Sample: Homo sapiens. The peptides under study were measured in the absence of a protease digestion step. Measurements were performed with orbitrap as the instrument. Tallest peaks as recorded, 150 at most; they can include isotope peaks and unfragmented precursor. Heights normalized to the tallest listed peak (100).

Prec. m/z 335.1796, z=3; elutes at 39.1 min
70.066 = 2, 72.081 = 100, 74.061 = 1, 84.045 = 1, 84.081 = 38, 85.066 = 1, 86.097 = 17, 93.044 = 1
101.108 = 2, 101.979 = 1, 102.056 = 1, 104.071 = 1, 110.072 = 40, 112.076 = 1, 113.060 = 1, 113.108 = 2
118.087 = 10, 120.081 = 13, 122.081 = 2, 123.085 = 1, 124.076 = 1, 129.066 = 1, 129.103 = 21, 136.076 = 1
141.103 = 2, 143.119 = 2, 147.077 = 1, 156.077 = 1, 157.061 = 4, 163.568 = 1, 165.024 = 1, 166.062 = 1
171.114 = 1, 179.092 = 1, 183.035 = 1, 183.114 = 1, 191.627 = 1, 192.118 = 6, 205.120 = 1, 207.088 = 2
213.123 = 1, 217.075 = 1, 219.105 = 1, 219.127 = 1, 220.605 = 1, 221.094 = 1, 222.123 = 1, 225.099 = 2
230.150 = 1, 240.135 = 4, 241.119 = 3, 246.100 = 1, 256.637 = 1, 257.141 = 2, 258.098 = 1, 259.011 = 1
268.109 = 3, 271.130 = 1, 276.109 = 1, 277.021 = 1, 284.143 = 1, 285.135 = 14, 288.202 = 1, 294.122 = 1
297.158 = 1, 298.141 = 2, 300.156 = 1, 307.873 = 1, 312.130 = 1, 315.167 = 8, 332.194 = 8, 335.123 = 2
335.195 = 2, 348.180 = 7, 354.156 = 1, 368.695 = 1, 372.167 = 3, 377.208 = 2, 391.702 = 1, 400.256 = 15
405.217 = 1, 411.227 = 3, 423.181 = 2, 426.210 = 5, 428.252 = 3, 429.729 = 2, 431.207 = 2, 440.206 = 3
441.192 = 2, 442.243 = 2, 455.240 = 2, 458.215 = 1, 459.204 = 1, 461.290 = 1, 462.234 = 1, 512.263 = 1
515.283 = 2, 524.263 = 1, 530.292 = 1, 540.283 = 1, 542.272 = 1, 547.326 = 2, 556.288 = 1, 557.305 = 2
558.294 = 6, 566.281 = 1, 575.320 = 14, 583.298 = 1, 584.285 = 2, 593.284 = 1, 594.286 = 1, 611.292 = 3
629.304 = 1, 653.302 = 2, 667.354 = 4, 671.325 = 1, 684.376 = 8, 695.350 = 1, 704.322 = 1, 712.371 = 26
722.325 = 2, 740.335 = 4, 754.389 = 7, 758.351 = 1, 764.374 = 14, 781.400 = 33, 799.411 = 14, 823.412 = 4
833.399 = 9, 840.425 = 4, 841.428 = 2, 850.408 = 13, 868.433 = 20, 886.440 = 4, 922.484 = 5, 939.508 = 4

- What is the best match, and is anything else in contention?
  KEGIFHSSV
Confidence: confident

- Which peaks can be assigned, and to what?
  72.08: Imm-V
110.07: Imm-H
84.08: Imm-K-NH3
781.40: b(7)-H2O
712.37: b(6)
868.43: b(8)-H2O
86.10: Imm-L/I
400.26: a(4)
285.14: int(FH)
799.41: b(7)
575.32: b(5)
120.08: Imm-F
118.09: y(1)
315.17: b(3)
348.18: b(6)-NH3++
558.29: b(5)-NH3
240.14: b(2)-H2O
886.44: b(8)
428.25: b(4)
411.23: b(4)-NH3
372.17: int(FHS)
241.12: b(2)-NH3
547.33: a(5)
143.12: int(GI-CO)
101.11: a(1)
257.14: int(FH-CO)
298.14: b(3)-NH3
225.10: int(HS)
455.24: int(GIFH)
207.09: int(HS-H2O)
557.31: b(5)-H2O
354.16: int(FHS-H2O)
84.05: Imm-E-H2O
102.06: Imm-E
297.16: b(3)-H2O
294.12: int(HSS-H2O)
391.70: b(7)-NH3++
300.16: int(EGI)
312.13: int(HSS)
171.11: int(GI)
695.35: b(6)-NH3
205.12: y(2)
230.15: a(2)